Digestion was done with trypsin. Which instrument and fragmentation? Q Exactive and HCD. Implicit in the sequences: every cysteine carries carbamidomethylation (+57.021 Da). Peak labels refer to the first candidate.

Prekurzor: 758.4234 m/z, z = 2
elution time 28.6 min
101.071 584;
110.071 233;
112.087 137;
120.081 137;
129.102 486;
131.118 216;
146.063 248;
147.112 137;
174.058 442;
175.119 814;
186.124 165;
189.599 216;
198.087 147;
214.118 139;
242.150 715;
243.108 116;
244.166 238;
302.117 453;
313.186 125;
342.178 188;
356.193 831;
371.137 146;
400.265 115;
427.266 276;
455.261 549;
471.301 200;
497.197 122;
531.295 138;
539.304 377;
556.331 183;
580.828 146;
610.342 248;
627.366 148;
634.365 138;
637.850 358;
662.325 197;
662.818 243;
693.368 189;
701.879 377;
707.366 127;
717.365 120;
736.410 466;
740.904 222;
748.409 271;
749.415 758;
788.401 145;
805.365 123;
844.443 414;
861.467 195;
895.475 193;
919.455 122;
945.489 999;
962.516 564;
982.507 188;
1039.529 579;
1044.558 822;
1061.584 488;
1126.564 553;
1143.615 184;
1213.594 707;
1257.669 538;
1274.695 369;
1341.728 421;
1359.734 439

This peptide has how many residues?
It has 13 residues.

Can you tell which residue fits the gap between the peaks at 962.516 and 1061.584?
The distance between the peaks is 99.068, which fits the residue mass of valine (V), 99.068.

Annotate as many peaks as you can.
immonium Q = 101.071 | immonium R-NH3 = 112.087 | immonium F = 120.081 | y1 = 175.119 | int(NV-CO) = 186.124 | int(NV) = 214.118 | b2 = 242.150 | int(QN) = 243.108 | int(NVV) = 313.186 | int(QNV) = 342.178 | b3 = 356.193 | a4 = 427.266 | b4 = 455.261 | y9^2 = 531.295 | y4-NH3 = 539.304 | y4 = 556.331 | y10^2 = 580.828 | y5-NH3 = 610.342 | y5 = 627.366 | y11^2 = 637.850 | y12-NH3^2 = 693.368 | y12^2 = 701.879 | precursor-H2O^2 = 749.415 | y7-NH3 = 844.443 | y7 = 861.467 | y8-NH3 = 945.489 | y8 = 962.516 | y9-NH3 = 1044.558 | y9 = 1061.584 | y10-NH3 = 1143.615 | y11-NH3 = 1257.669 | y11 = 1274.695 | b12 = 1341.728

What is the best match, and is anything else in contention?
IQNVVTSFAPQRR, confident, 99%